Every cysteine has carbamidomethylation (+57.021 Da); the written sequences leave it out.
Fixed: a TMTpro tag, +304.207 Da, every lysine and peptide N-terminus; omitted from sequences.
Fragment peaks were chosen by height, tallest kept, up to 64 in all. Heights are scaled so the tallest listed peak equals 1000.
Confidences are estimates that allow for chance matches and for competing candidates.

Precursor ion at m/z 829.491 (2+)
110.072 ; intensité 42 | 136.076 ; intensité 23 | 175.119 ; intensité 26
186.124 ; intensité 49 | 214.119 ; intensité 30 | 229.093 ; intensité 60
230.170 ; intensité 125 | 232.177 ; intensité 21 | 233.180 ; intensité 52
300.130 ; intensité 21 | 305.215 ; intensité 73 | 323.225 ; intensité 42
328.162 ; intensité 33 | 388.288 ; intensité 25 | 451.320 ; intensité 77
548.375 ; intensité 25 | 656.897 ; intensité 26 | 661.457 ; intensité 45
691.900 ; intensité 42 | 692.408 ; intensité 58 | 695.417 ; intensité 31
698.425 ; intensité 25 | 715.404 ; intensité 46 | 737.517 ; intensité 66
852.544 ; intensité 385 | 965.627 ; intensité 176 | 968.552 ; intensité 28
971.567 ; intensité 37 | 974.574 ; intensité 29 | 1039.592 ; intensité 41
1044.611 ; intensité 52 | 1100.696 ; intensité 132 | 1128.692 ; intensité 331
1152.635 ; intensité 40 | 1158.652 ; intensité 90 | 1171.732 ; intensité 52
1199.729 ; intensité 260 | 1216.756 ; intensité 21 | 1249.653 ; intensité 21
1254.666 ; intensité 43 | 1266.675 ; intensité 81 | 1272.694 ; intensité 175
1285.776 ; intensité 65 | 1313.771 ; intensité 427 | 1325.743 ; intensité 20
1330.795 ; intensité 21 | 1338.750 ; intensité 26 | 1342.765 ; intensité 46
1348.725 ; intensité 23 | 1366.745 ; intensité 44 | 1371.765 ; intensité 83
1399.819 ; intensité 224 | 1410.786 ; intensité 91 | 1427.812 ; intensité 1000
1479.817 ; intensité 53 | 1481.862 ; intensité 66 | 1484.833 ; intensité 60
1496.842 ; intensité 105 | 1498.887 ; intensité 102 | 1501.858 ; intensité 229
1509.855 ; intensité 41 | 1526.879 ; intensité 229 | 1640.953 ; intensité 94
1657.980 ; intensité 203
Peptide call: KDLYANNVL, firm
Modifications: only the fixed ones
Molecular formula: C63[13C]14H126N14[15N]4O21
Calculated monoisotopic mass: 1656.9696 Da
Matched intensity: 65%
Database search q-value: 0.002
Observed mass: 1656.967 Da
Residues the ladder does not order: none
Labelled peaks:
110.072 ; intensité 42 <n/a> | 136.076 ; intensité 23 <Y immonium> | 175.119 ; intensité 26 <n/a>
186.124 ; intensité 49 <NV-CO internal> | 214.119 ; intensité 30 <NV internal> | 229.093 ; intensité 60 <NN internal>
230.170 ; intensité 125 <n/a> | 232.177 ; intensité 21 <n/a> | 233.180 ; intensité 52 <n/a>
300.130 ; intensité 21 <ANN internal> | 305.215 ; intensité 73 <tag ion> | 323.225 ; intensité 42 <n/a>
328.162 ; intensité 33 <NNV internal> | 388.288 ; intensité 25 <n/a> | 451.320 ; intensité 77 <n/a>
548.375 ; intensité 25 <n/a> | 656.897 ; intensité 26 <n/a> | 661.457 ; intensité 45 <n/a>
691.900 ; intensité 42 <n/a> | 692.408 ; intensité 58 <n/a> | 695.417 ; intensité 31 <n/a>
698.425 ; intensité 25 <n/a> | 715.404 ; intensité 46 <n/a> | 737.517 ; intensité 66 <b1>
852.544 ; intensité 385 <b2> | 965.627 ; intensité 176 <b3> | 968.552 ; intensité 28 <n/a>
971.567 ; intensité 37 <n/a> | 974.574 ; intensité 29 <n/a> | 1039.592 ; intensité 41 <n/a>
1044.611 ; intensité 52 <n/a> | 1100.696 ; intensité 132 <a4> | 1128.692 ; intensité 331 <b4>
1152.635 ; intensité 40 <n/a> | 1158.652 ; intensité 90 <n/a> | 1171.732 ; intensité 52 <a5>
1199.729 ; intensité 260 <b5> | 1216.756 ; intensité 21 <n/a> | 1249.653 ; intensité 21 <n/a>
1254.666 ; intensité 43 <n/a> | 1266.675 ; intensité 81 <n/a> | 1272.694 ; intensité 175 <n/a>
1285.776 ; intensité 65 <a6> | 1313.771 ; intensité 427 <b6> | 1325.743 ; intensité 20 <n/a>
1330.795 ; intensité 21 <n/a> | 1338.750 ; intensité 26 <n/a> | 1342.765 ; intensité 46 <n/a>
1348.725 ; intensité 23 <n/a> | 1366.745 ; intensité 44 <n/a> | 1371.765 ; intensité 83 <n/a>
1399.819 ; intensité 224 <a7> | 1410.786 ; intensité 91 <b7-NH3> | 1427.812 ; intensité 1000 <b7>
1479.817 ; intensité 53 <n/a> | 1481.862 ; intensité 66 <n/a> | 1484.833 ; intensité 60 <n/a>
1496.842 ; intensité 105 <n/a> | 1498.887 ; intensité 102 <a8> | 1501.858 ; intensité 229 <n/a>
1509.855 ; intensité 41 <b8-NH3> | 1526.879 ; intensité 229 <b8> | 1640.953 ; intensité 94 <n/a>
1657.980 ; intensité 203 <precursor>

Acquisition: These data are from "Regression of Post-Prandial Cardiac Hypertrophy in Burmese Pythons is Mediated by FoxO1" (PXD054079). Sample from Python bivittatus. Experimental condition: material: heart ventricle tissue; mixed: pooled feeding timepoints (TMT multiplex). The enzyme used for digestion was trypsin. Spectrometer: Q Exactive HF-X. Note that fragments of known charge are reported as if singly charged.